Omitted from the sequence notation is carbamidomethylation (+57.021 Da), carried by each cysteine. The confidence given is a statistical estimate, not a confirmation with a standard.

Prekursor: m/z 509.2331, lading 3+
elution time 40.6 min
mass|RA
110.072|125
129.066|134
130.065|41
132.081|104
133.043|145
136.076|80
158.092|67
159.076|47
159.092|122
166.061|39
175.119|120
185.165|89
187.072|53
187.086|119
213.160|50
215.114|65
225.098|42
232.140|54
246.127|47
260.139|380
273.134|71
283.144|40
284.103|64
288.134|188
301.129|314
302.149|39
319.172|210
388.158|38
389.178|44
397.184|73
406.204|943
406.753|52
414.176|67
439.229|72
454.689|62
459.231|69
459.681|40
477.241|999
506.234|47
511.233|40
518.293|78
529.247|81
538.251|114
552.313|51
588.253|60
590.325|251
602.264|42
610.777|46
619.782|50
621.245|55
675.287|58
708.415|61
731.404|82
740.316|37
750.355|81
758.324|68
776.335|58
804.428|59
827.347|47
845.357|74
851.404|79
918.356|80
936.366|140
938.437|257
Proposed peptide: TWYHSTCLASSGR
Certainty: 0.99
Mods: only the fixed ones; Elemental formula: C65H96N20O21S; Monoisotopic mass: 1524.6780 Da; Matched intensity: 75%; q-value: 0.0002; From protein: Zinc finger, RING/FYVE/PHD-type (A0A0F7SJT7); Precursor neutral mass: 1524.677 Da
Fragment ions: 477.24 (y5) | 406.20 (y4) | 260.14 (a2) | 301.13 (internal YH) | 938.44 (y9) | 590.33 (y6) | 319.17 (y3) | 288.13 (b2) | 133.04 (immonium C(cam)) | 936.37 (b7) | 110.07 (immonium H) | 159.09 (immonium W) | 175.12 (y1) | 538.25 (y10^2) | 529.25 (y10-H2O^2) | 750.36 (y7) | 136.08 (immonium Y) | 918.36 (b7-H2O) | 851.40 (y8) | 273.13 (internal YH-CO) | 459.23 (y5-H2O) | 758.32 (b6-H2O) | 158.09 (y1-NH3) | 215.11 (y2-NH3) | 588.25 (b4) | 776.34 (b6) | 675.29 (b5) | 232.14 (y2) | 619.78 (y11^2) | 159.08 (internal AS) | 610.78 (y11-H2O^2) | 389.18 (y4-NH3) | 225.10 (internal HS) | 459.68 (b7-H2O^2) | 302.15 (y3-NH3)

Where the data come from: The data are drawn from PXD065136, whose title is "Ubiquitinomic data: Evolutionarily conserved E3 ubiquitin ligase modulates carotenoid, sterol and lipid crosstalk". Organism of origin: Phaffia rhodozyma. Experimental condition: strain: CBS 6938; material: cells; time: 12 h culture; extract: K-ε-GG ubiquitin remnant peptide enrichment. Proteins were cut into peptides with trypsin. Peptides were fragmented with HCD and the spectra were recorded on Q Exactive HF-X.